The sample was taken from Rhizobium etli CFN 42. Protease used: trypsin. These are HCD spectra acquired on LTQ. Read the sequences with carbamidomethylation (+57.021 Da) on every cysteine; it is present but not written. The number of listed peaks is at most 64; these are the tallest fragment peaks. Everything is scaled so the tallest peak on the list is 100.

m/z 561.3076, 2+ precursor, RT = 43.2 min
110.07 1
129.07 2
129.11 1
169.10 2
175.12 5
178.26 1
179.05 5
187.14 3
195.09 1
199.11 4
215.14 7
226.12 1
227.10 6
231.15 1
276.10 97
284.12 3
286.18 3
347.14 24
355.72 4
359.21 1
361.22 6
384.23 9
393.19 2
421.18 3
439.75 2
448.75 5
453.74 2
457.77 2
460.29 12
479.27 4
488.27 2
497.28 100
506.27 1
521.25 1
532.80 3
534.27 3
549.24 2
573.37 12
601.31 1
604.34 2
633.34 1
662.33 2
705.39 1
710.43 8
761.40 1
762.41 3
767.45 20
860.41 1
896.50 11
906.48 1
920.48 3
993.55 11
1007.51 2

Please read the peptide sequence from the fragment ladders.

The neutral mass is 1120.601 Da for the 2+ precursor at m/z 561.3076.

y series, C-terminal residue first, counted from water plus a proton (19.018):
y1 175.12: +156.10 = R
y3 361.22: +186.10 = a gap that may be S + V (this step gives no order)
y4 460.29: +99.07 = V
y5 573.37: +113.08 = L/I
y6 710.43: +137.06 = H
y7 767.45: +57.02 = G
y8 896.50: +129.05 = E
y9 993.55: +97.05 = P
The last y ion falls 128.06 short of MH+, which corresponds to a gap that may be Q, or A + G (this step gives no order)

From the N-terminus, the b series, with one proton (1.007) as its origin:
b ion 129.07: +128.06 = a gap that may be Q, or A + G (this step gives no order)
b ion 226.12: +97.05 = P
b ion 549.24: +323.12 = a gap that may be H + W (this step gives no order)
b ion 662.33: +113.09 = L/I
b ion 761.40: +99.07 = V
What is left from the last b ion to MH+ less water: 342.20 = a gap that may be R + W (this step gives no order)

These steps get as far as <gap 128.06>PEGHLV<gap 186.10>R, leaving the gaps open. Any L could be I.

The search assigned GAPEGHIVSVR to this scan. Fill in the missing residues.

GA weighs 128.059, for the gap of 128.06.
SV weighs 186.100, for the gap of 186.10.
Total: 1120.599 Da calculated, 1120.601 Da from the precursor.

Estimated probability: 99%
Ions assigned: 110.07 imm(H) | 129.07 b2 | 169.10 AP internal | 175.12 y1 | 195.09 GH internal | 199.11 PE-CO internal | 226.12 b3 | 227.10 PE internal | 284.12 PEG internal | 286.18 VSV internal | 355.72 y6++ | 361.22 y3 | 384.23 y7++ | 421.18 PEGH internal | 439.75 y8-H2O++ | 448.75 y8++ | 460.29 y4 | 488.27 y9-H2O++ | 497.28 y9++ | 521.25 a6 | 532.80 y10++ | 534.27 PEGHI internal | 549.24 b6 | 573.37 y5 | 633.34 PEGHIV internal | 662.33 b7 | 710.43 y6 | 761.40 b8 | 767.45 y7 | 896.50 y8 | 993.55 y9
Likely also present: LSGTGTSGATLR/2 at m/z 560.80, with 604.34 y6 | 705.39 y7 | 762.41 y8 | 920.48 y10 | 1007.51 y11